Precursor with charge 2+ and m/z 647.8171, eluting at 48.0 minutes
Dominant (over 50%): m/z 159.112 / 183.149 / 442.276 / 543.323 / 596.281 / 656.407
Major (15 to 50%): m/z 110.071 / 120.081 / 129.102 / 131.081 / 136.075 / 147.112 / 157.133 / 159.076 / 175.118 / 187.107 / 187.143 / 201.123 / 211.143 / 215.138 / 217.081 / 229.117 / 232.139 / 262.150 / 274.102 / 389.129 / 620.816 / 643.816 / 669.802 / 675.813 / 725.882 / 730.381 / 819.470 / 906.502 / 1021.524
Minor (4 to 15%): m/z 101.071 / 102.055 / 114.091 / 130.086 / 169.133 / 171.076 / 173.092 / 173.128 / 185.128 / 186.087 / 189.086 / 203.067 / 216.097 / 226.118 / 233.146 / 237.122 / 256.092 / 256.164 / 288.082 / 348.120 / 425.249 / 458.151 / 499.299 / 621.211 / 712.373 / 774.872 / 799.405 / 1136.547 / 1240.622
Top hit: TGDDSYITPLGR - almost certain
Modifications: none
Mass error: -0.3 ppm
Matched intensity: 35%
Bond coverage: 9 of 11
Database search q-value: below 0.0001
Precursor neutral mass: 1293.620 Da
Residues whose order the peaks leave open: T1-G2, P9-L10
Peaks accounted for: {"a2": 131.081, "imm. Y": 136.075, "b2": 159.076, "y1": 175.118, "y2": 232.139, "b3-H2O": 256.092, "b3": 274.102, "internal GDD": 288.082, "b4": 389.129, "y4-NH3": 425.249, "y4": 442.276, "b5-H2O": 458.151, "y5": 543.323, "b6-H2O": 621.211, "y6": 656.407, "y7": 819.470, "y8": 906.502, "y9": 1021.524, "y10": 1136.547}

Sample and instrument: The material is from Drosophila melanogaster. Cleavage enzyme: trypsin. Instrument: Q Exactive (fragmentation by HCD).